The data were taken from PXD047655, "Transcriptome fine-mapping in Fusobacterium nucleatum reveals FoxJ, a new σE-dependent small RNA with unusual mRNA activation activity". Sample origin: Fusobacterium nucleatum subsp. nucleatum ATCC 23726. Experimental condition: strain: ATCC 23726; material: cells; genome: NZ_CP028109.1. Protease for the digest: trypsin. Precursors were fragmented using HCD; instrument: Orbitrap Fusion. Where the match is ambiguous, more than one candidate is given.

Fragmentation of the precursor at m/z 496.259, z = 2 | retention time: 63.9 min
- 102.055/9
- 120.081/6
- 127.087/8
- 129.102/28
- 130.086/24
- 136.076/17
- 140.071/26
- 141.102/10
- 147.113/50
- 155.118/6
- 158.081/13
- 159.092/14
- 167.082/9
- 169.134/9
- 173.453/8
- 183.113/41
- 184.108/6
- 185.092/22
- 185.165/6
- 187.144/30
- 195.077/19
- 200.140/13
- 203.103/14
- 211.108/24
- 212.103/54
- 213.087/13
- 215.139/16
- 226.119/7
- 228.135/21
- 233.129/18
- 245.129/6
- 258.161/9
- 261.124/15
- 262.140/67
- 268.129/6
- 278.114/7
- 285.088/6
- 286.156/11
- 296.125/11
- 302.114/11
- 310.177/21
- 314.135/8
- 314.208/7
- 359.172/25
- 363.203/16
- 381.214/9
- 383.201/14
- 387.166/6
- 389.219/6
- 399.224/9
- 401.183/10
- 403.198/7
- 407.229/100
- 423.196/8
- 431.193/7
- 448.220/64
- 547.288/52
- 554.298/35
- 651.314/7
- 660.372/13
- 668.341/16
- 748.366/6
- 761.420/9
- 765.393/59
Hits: {"ETTIVWDK": 0.99}
Mods: none
Molecular formula: C45H70N10O15
Monoisotopic mass: 990.5022 Da
Explained intensity: 33%
Backbone bonds with an ion: 6 of 7
Protein match: Glycerol kinase (glpK, Q8RHZ9)
Residues: 82-89
Species: Fusobacterium nucleatum
Residues whose order the peaks leave open: E1-T2
Explained peaks: y2 (262.140), y3 (448.220), y4 (547.288), y1 (147.113), y1-H2O (129.102), y1-NH3 (130.086), imm. W (159.092), a2 (203.103), b2-H2O (213.087), y5 (660.372), int. VWD (401.183), y6 (761.420), y6^2 (381.214), a1 (102.055), b3-H2O (314.135), y3-NH3 (431.193), int. TIV (314.208)